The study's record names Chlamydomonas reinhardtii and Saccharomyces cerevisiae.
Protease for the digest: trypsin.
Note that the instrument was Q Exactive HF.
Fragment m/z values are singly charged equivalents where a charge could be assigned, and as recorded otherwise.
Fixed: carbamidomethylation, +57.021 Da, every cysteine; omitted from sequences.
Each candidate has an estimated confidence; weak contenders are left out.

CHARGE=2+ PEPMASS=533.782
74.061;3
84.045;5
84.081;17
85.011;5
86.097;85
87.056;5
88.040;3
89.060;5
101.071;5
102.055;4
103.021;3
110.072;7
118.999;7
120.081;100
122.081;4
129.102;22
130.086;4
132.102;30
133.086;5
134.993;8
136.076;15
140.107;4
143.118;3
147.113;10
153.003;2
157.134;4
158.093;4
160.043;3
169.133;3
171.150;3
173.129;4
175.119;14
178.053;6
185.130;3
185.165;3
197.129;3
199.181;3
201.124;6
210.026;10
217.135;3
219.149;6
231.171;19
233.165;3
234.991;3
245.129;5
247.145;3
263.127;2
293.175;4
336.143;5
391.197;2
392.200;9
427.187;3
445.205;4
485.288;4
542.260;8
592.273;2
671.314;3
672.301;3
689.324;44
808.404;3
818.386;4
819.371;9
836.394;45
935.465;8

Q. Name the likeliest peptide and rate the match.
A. KDNSPFFVL
Reliability: 0.99
Runners-up: none

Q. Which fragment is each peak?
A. Imm-K-NH3 at 84.08, Imm-L/I at 86.10, Imm-N at 87.06, Imm-D at 88.04, Imm-F at 120.08, y1 at 132.10, internal PF-CO at 217.14, internal FV-CO at 219.15, y2 at 231.17, internal PF at 245.13, internal FV at 247.15, internal PFF at 392.20, b4 at 445.21, b5 at 542.26, b6-H2O at 671.31, b6-NH3 at 672.30, b6 at 689.32, a7 at 808.40, b7-H2O at 818.39, b7-NH3 at 819.37, b7 at 836.39, b8 at 935.47

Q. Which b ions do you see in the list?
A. b4, b5, b6, b7 and b8.